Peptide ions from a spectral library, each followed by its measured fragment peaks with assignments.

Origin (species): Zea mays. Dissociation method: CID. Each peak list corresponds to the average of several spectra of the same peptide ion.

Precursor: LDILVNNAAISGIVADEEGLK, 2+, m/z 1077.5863
<pre>
317.2126/125 [y3]
342.1956/169 [b3]
455.2779/320 [b4]
500.2649/112
554.3460/375 [b5]
668.3860/151 [b6]
690.3201/243 [y6]
761.3587/319 [y7]
765.4045/127 [b7-NH3]
782.4273/224 [b7]
832.3720/119
836.4412/173 [b8-NH3]
850.4334/101 [y17^2]
853.4699/321 [b8]
860.4269/215 [y8]
900.4202/128
907.4798/210 [b9-NH3]
908.4721/119 [b9-NH3+i]
919.3992/345
924.5057/320 [b9]
963.5187/93 [y19^2]
1013.5126/155 [y10-NH3]
1030.5286/241 [y10]
1032.4832/271
1037.5862/227 [b10]
1039.5452/339
1068.5653/107 [prec-H2O^2]
1069.0620/172 [prec-NH3^2]
1069.5583/273 [prec-NH3^2+i]
1079.5385/999
1117.5586/558 [y11]
1124.6205/125 [b11]
1126.5909/164
1145.5653/134
1230.6440/170 [y12]
1301.6782/179 [y13]
</pre>
Estimated confidence: high